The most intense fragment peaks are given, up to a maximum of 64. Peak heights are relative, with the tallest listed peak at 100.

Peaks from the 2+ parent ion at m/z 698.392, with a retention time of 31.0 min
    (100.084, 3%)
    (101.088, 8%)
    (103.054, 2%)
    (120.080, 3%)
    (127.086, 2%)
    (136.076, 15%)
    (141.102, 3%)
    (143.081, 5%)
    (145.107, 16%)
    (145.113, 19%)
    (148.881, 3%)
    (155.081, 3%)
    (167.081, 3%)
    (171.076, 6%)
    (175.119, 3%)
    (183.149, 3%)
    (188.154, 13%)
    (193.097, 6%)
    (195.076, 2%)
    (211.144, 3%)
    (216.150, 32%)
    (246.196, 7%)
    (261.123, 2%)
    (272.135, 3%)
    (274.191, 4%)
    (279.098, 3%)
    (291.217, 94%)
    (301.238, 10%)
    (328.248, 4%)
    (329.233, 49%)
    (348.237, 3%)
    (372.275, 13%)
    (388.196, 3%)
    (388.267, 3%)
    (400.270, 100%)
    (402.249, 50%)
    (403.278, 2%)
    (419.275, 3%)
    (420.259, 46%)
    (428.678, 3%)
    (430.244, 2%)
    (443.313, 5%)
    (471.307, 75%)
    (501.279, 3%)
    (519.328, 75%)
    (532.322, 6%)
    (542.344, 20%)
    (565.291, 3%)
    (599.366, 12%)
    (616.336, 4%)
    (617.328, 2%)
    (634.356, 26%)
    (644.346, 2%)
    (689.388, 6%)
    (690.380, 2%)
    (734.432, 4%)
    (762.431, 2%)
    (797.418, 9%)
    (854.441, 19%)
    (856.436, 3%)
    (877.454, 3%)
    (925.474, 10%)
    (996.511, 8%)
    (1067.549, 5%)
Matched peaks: b3 400.270, y1 291.217, b4 471.307, y3 519.328, y2-H2O 402.249, b2 329.233, y2 420.259, b1 216.150, y4 634.356, b5 542.344, y6 854.441, Y immonium 136.076, a3 372.275, a1 188.154, b6 599.366, y7 925.474, a2 301.238, y5 797.418, y8 996.511, p-H2O++ 689.388, a4 443.313, internal AA 143.081, y9 1067.549, y1-NH3 274.191, a7 734.432, b8 877.454, internal YD 279.098, b7 762.431, y4-NH3 617.328
Peptide: (itraq4)-ALAAAGYDVEK(itraq4), almost certain, 99%
Modified residues: an iTRAQ 4-plex tag on the N-terminus and an iTRAQ 4-plex tag on K11; Molecular formula: C57[13C]6H102N14[15N]2O19; Theoretical neutral mass: 1394.7649 Da; Cleavages seen: 10 of 10; Neutral mass: 1394.769 Da; Stretches of unproven order: none

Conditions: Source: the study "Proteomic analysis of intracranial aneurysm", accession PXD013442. Source species: Homo sapiens. Sample conditions: material: brain vessel tissue; groups in itraq mix: control and three intracranial aneurysm subgroups (pooled). Proteins were subjected to digestion with trypsin. Spectra were acquired by HCD fragmentation; the instrument was LTQ Orbitrap.